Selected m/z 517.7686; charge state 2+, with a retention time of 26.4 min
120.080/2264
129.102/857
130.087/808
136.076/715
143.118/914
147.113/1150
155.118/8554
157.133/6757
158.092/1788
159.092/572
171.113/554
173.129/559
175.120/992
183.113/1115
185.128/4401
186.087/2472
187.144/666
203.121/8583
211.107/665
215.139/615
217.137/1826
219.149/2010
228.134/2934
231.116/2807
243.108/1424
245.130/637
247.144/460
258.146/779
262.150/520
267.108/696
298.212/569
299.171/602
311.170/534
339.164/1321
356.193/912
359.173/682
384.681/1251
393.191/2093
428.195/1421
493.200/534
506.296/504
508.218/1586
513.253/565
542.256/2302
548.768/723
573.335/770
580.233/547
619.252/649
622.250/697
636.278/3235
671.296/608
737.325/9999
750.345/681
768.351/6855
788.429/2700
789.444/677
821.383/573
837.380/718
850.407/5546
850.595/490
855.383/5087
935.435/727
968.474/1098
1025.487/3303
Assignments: 175.120 = y1 +R, 262.150 = y2 +S, 393.191 = y3 +M, 508.218 = y4 +D, 636.278 = y5 +Q, 737.325 = y6 +T, 850.407 = y7 +I, 185.128 = b2 +AL, 298.212 = b3 +I, 158.092 = y1-NH3, 619.252 = y5-NH3, 157.133 = a2
Sequences that fit:
- ALITQDMSR, 99%
PTMs: none; Molecular formula: C42H75N13O15S; Monoisotopic mass: 1033.5226 Da; Precursor mass error: +0.0 ppm; Matched intensity: 32%; Backbone bonds with an ion: 7 of 8; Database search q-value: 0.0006; From protein: Putative acid--amine ligase YgiC (ygiC, P0ADT7); Order taken from the database: A1-L2
Likely also present: VMLNAGLSPEHEEK/3 at m/z 518.59, with 147.113 = y1, 231.116 = b2, 542.256 = y4, 671.296 = y5, 768.351 = y6, 855.383 = y7, 968.474 = y8, 1025.487 = y9

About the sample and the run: Species in the dataset: Escherichia coli and Saccharomyces cerevisiae. Sample conditions: material: recombinant Trx-Pol32 RBM (aa 248-264) fusion protein expressed in E. coli; treatment: in vitro kinase reaction with TAP-tagged Cdc7. Peptides were produced with trypsin as the protease. Spectra from Orbitrap Exploris 480, fragmentation method HCD.